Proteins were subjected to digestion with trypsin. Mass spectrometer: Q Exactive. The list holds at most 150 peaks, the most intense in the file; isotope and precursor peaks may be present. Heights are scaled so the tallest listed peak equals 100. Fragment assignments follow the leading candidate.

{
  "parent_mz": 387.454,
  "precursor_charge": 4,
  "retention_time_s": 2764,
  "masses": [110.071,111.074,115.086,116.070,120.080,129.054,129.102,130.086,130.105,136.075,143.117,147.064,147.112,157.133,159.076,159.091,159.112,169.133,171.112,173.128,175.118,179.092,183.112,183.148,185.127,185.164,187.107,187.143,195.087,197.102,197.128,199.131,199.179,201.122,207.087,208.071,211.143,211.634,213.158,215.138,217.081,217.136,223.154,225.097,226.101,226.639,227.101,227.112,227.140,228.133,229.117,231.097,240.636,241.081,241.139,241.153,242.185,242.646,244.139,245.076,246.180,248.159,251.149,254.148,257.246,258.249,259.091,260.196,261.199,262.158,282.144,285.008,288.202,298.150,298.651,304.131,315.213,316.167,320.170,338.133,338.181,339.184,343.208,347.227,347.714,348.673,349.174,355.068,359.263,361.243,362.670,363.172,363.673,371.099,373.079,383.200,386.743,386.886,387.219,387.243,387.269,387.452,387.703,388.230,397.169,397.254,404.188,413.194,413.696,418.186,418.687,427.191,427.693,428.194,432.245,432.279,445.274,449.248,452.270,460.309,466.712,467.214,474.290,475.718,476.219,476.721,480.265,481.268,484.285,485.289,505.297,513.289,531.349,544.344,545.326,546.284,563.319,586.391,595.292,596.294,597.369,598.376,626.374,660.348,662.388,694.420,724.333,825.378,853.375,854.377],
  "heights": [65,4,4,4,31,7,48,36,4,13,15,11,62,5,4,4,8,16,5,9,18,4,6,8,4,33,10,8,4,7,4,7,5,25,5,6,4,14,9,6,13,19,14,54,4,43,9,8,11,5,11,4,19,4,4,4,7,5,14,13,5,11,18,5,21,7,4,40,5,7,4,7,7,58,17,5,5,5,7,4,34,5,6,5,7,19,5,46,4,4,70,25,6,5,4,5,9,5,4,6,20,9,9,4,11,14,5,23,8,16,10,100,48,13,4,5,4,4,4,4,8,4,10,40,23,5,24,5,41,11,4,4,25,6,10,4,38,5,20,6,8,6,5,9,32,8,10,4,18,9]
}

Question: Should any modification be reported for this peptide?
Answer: No modifications to list.

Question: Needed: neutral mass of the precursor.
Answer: Neutral mass = 4 × (m/z − 1.00728) = 1545.787 Da.

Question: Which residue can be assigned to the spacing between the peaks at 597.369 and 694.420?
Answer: That is a gap of 97.051, so it matches proline (P) (residue mass 97.053).

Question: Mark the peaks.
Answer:
m/z 147.112: y1
m/z 260.196: y2
m/z 397.254: y3
m/z 199.131: y3²⁺
m/z 484.285: y4
m/z 242.646: y4²⁺
m/z 597.369: y5
m/z 694.420: y6
m/z 347.714: y6²⁺
m/z 244.139: b2
m/z 343.208: b3
m/z 480.265: b4
m/z 240.636: b4²⁺
m/z 595.292: b5
m/z 298.150: b5²⁺
m/z 724.333: b6
m/z 362.670: b6²⁺
m/z 853.375: b7
m/z 427.191: b7²⁺
m/z 475.718: b8²⁺
m/z 129.102: y1-H2O
m/z 130.086: y1-NH3
m/z 242.185: y2-H2O
m/z 227.112: b2-NH3
m/z 418.186: b7-H2O²⁺
m/z 466.712: b8-H2O²⁺
m/z 315.213: a3
m/z 452.270: a4
m/z 825.378: a7
m/z 383.200: prec-NH3⁴⁺
m/z 387.452: prec⁴⁺
m/z 173.128: internal-LS-CO
m/z 183.112: internal-LS-H2O
m/z 183.148: internal-PL-CO
m/z 197.102: internal-SH-CO
m/z 201.122: internal-LS
m/z 207.087: internal-SH-H2O
m/z 211.143: internal-PL
m/z 217.081: internal-DE-CO
m/z 223.154: internal-HL-CO
m/z 225.097: internal-SH
m/z 227.101: internal-EP
m/z 231.097: internal-EE-CO
m/z 241.081: internal-EE-H2O
m/z 245.076: internal-DE
m/z 251.149: internal-HL
m/z 259.091: internal-EE
m/z 320.170: internal-LSH-H2O
m/z 338.181: internal-LSH
m/z 110.071: imm H
m/z 111.074: imm H 13C
m/z 130.105: y1-H2O 13C
m/z 226.101: internal-SH 13C
m/z 241.139: b4²⁺ 13C
m/z 261.199: y2 13C
m/z 298.651: b5²⁺ 13C
m/z 339.184: internal-LSH 13C
m/z 363.172: b6²⁺ 13C
m/z 363.673: b6²⁺ 13C2
m/z 387.703: prec⁴⁺ 13C
m/z 418.687: b7-H2O²⁺ 13C
m/z 427.693: b7²⁺ 13C
m/z 428.194: b7²⁺ 13C2
m/z 467.214: b8-H2O²⁺ 13C
m/z 476.219: b8²⁺ 13C
m/z 476.721: b8²⁺ 13C2
m/z 481.268: b4 13C
m/z 485.289: y4 13C
m/z 596.294: b5 13C
m/z 598.376: y5 13C
m/z 854.377: b7 13C

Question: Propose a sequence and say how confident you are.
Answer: SRVHDEEPLSHLK, near certain, 99%

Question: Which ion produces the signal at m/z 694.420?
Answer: That's y6 at m/z 694.420, in other words the last 6 residues (PLSHLK), charge 1+.

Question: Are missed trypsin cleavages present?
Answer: The count is 1, after R2.

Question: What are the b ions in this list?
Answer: b2, b3, b4, b5, b6, b7 and b8.